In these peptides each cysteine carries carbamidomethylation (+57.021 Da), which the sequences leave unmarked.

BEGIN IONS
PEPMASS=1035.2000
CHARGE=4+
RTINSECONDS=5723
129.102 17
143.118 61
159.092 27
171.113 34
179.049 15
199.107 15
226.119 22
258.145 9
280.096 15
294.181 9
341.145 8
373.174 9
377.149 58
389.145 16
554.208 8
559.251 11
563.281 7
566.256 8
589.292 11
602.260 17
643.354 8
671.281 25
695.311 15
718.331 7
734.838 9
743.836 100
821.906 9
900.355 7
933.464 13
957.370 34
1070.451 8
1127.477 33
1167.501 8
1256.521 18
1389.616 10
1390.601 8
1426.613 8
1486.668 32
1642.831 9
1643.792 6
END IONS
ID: AVSDWIDEQEKGSSEQAESDNMDVPPEDDSKEGAGEQK at M+1, probability 55%
Measured neutral mass: 4136.771 Da (M+1 peak)
Identified fragments: 129.102 is y1-H2O+, 143.118 is a2+, 159.092 is immonium W, 171.113 is b2+, 258.145 is b3+, 294.181 is VPP internal, 373.174 is b4+, 389.145 is SDW internal, 554.208 is PPEDD internal, 559.251 is b5+, 589.292 is y6+, 695.311 is y13++, 718.331 is y7+, 734.838 is y14-H2O++, 743.836 is y14++, 933.464 is y9+, 1389.616 is y13+, 1486.668 is y14+

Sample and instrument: The sample comes from Homo sapiens. Nuclear protein extracts of untreated PBMCs, split into four fractions, digested and analysed by LC-MS/MS on a Q Exactive high-resolution mass spectrometer. Sample details: material: peripheral blood mononuclear cells; treatment: untreated control; extract: nuclear proteins; method: Q Exactive LC-MS/MS. The peptides result from digestion with trypsin. Spectra were acquired by HCD fragmentation.